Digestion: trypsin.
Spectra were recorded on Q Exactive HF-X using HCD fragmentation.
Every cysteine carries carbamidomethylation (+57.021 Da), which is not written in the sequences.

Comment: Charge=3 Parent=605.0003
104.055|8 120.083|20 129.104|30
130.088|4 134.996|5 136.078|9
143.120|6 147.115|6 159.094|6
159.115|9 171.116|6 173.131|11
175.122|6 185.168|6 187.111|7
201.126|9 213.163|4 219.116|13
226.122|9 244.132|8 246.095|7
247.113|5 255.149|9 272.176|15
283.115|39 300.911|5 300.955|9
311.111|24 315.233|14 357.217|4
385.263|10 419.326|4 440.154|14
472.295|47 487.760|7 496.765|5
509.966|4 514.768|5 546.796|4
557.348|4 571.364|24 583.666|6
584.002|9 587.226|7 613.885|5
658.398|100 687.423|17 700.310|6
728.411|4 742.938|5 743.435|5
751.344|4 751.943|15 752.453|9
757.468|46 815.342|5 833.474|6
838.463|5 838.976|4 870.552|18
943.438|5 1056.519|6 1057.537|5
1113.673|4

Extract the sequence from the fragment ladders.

The precursor is at m/z 605.0003, its charge is 3+, and its neutral mass is 1811.979 Da.

The y ladder begins at 19.018 (water plus a proton) and is read from the C-terminus:
y1 175.122: +156.104 = R
y2 272.176: +97.054 = P
y3 385.263: +113.087 = L/I
y4 472.295: +87.032 = S
y5 571.364: +99.069 = V
y6 658.398: +87.034 = S
y7 757.468: +99.070 = V
y8 870.552: +113.084 = L/I
y10 1113.673: +243.121 = a gap that may be D + K, or R + S (this step gives no order)
Last y -> MH+ (whole peptide): 699.31 = a gap, not read here

b ladder from the N-terminus, baseline proton = 1.007:
b2 311.111: +310.104 = a gap that may be M(+15.99) + Y (this step gives no order)
b3 440.154: +129.043 = E
b4 587.226: +147.072 = F
b5 700.310: +113.084 = L/I
b6 815.342: +115.032 = D
b7 943.438: +128.096 = K
b8 1056.519: +113.081 = L/I

Sequence with mass gaps: [310.104]EFLDKLVSVSLPR. Any L could be I.

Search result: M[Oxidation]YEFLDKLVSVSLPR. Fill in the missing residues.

The gap of 310.104 is M[Oxidation]Y, calculated 310.099.
Peptide mass: 1811.949 Da (calculated).

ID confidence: 0.99
Fragment matches: 104.055 immonium M; 120.083 immonium F; 136.078 immonium Y; 159.115 internal-VS-CO; 173.131 internal-SL-CO; 175.122 y1; 185.168 internal-LV-CO; 187.111 internal-VS; 201.126 internal-SL; 213.163 internal-LV; 244.132 internal-DK; 247.113 b2-CH4SO; 255.149 y2-NH3; 272.176 y2; 283.115 a2; 311.111 b2; 357.217 internal-LDK; 385.263 y3; 440.154 b3; 472.295 y4; 557.348 y10++; 571.364 y5; 583.666 precursor-CH4SO+++; 584.002 precursor-CH4SO+++ isotope; 587.226 b4; 613.885 y11++; 658.398 y6; 687.423 y12++; 700.310 b5; 742.938 y13-H2O++; 743.435 y13-NH3++; 751.344 b6-CH4SO; 751.943 y13++; 757.468 y7; 815.342 b6; 833.474 y14++; 870.552 y8; 943.438 b7; 1056.519 b8; 1113.673 y10